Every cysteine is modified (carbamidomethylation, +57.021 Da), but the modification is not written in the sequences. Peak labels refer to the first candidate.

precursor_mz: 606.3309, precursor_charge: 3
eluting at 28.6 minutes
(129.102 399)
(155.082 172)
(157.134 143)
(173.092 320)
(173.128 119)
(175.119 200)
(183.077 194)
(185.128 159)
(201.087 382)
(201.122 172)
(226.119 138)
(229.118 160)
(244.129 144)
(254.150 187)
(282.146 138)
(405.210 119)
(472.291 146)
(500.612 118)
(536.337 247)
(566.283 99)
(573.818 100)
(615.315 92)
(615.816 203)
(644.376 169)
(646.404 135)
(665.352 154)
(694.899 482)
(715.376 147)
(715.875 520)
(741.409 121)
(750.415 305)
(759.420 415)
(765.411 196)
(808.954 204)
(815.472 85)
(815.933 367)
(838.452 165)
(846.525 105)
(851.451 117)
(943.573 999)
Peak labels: y5 (646.40) | y7 +TV (846.53) | y8 +P (943.57) | y8²⁺ (472.29) | y9²⁺ +K (536.34) | y11²⁺ +TD (644.38) | y12²⁺ +T (694.90) | y13²⁺ +E (759.42) | y14²⁺ +V (808.95) | b2 +EA (201.09) | y1-H2O (129.10) | y13-H2O²⁺ (750.42) | b2-H2O (183.08) | b3-H2O (282.15) | a2 (173.09) | internal-TV-CO (173.13) | internal-TV (201.12) | internal-VE (229.12) | internal-DK (244.13)
Best match: EAVETTDKPTVVRFPK
Estimated confidence: firm
Molecular formula: C81H133N21O26; Monoisotopic mass: 1815.9731 Da; Precursor error: -1.2 ppm; Protein's organism: Frankia alni

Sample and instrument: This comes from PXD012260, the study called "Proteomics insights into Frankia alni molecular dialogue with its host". The biological source of the sample is Frankia alni ACN14a. Experimental condition: strain: ACN14a. Cleaved with trypsin. MS instrument: Q Exactive.